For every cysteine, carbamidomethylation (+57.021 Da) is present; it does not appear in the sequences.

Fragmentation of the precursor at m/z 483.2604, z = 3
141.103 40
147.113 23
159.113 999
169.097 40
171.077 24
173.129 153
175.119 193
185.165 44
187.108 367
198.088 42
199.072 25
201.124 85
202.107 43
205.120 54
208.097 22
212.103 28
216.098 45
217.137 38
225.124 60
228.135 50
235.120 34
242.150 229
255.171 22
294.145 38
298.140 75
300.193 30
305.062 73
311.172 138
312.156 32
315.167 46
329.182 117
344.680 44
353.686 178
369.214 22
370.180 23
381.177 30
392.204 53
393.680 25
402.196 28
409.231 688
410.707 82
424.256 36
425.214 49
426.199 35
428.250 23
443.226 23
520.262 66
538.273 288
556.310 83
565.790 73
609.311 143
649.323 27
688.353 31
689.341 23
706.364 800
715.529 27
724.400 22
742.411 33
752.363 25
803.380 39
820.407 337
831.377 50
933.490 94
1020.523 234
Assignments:
  159.113 a(2)
  169.097 b(2)-H2O
  173.129 internal SI-CO
  175.119 y(1)
  187.108 b(2)
  198.088 internal QS-H2O
  201.124 internal SI
  205.120 y(3)(2+)
  212.103 internal NP
  216.098 internal QS
  228.135 internal IN
  235.120 internal PH
  242.150 internal LQ
  298.140 internal PAE
  300.193 b(3)
  311.172 internal LQS-H2O
  315.167 internal SIN
  329.182 internal LQS
  344.680 y(6)-H2O(2+)
  353.686 y(6)(2+)
  392.204 y(3)-NH3
  402.196 y(7)-NH3(2+)
  409.231 y(3)
  410.707 y(7)(2+)
  428.250 b(4)
  443.226 internal QSIN
  520.262 y(4)-H2O
  538.273 y(4)
  565.790 y(10)-H2O(2+)
  609.311 y(5)
  688.353 y(6)-H2O
  689.341 y(6)-NH3
  706.364 y(6)
  724.400 b(7)-H2O
  742.411 b(7)
  803.380 y(7)-NH3
  820.407 y(7)
  933.490 y(8)
  1020.523 y(9)
Putative peptide: SVLQSINPAEPHR
Match confidence: near certain, 99%
Chemical formula: C62H102N20O20
Calculated monoisotopic mass: 1446.7579 Da
Intensity explained: 87%
Backbone bonds with an ion: 10 of 12
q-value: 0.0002
Precursor neutral mass: 1446.759 Da
Residues the ladder does not order: S1-V2, P11-H12

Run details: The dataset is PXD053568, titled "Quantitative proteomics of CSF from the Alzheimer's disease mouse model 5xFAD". Organism of origin: Mus musculus. Experimental condition: material: cerebrospinal fluid. Enzyme: trypsin. The peptide ions were fragmented by HCD; the mass spectrometer was Q Exactive HF.